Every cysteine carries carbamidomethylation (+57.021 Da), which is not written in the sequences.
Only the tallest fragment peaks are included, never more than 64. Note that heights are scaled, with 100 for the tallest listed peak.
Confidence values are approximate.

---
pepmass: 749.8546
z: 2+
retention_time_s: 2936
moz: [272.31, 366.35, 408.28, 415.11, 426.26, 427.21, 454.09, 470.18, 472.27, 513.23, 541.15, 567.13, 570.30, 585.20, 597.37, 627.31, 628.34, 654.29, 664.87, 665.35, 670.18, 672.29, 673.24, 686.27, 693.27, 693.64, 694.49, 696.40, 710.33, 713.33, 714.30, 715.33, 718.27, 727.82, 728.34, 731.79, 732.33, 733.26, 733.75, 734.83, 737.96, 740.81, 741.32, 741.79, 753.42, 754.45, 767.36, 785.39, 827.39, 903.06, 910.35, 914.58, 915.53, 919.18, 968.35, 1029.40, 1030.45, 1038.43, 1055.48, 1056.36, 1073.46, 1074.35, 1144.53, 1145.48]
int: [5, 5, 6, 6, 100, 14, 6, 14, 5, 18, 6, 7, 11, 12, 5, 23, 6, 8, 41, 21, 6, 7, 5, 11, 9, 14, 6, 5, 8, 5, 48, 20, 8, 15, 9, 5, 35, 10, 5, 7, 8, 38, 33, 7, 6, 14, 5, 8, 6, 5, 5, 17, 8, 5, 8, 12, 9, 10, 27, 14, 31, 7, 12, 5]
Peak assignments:
408.28: y4-18
426.26: y4
427.21: y4 isotope
470.18: b5
513.23: y5
567.13: b6-18
570.30: y6
585.20: b6
627.31: y7
628.34: y7 isotope
654.29: b7-18
664.87: y14^2+
672.29: b7
693.64: y15^2+
696.40: y8-18
714.30: y8
715.33: y8 isotope
740.81: parent-18^2+
767.36: b8-18
785.39: b8
827.39: y9
914.58: y10
915.53: y10 isotope
968.35: b11-18
1029.40: y11
1030.45: y11 isotope
1055.48: b12-18
1056.36: b12-18 isotope
1073.46: b12
1074.35: b12 isotope
1144.53: y12
1145.48: y12 isotope
Peptide: IGPSDDSISGGSPPGR
Est. probability: 99%
Other possibilities: none close
Mods: none
Molecular formula: C61H99N19O25
Calculated mass: 1497.7059 Da
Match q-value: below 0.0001
Organism: Prymnesium parvum
Neutral mass: 1497.695 Da

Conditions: The sample was prepared from Prymnesium parvum. Recorded for this sample: strain: 12B1; material: lyophilized cell pellet; extract: tryptic peptides (urea/SDS lysate). Proteins were cut into peptides with trypsin. Instrument: Orbitrap Fusion (fragmentation by CID). MS2 resolution: low (0.5 m/z tolerance).